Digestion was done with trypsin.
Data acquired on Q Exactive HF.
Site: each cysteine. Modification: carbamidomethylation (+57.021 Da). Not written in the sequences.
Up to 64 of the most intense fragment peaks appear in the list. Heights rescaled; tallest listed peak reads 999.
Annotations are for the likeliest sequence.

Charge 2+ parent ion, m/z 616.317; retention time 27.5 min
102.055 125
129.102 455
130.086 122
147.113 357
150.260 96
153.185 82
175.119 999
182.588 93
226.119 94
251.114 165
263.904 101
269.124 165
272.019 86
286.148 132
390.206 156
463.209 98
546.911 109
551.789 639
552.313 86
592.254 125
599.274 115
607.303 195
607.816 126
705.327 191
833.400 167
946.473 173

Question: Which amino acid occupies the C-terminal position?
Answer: The residue is arginine (R).

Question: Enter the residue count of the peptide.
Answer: The peptide has 9 residues.

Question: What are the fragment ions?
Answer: 102.055 (a1), 175.119 (y1), 269.124 (b2-NH3), 286.148 (b2), 463.209 (y3), 551.789 (y8++), 592.254 (y4), 607.303 (prec-H2O++), 705.327 (y5), 833.400 (y6), 946.473 (y7)

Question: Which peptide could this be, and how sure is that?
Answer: ERLQLECQR (confidence 99%)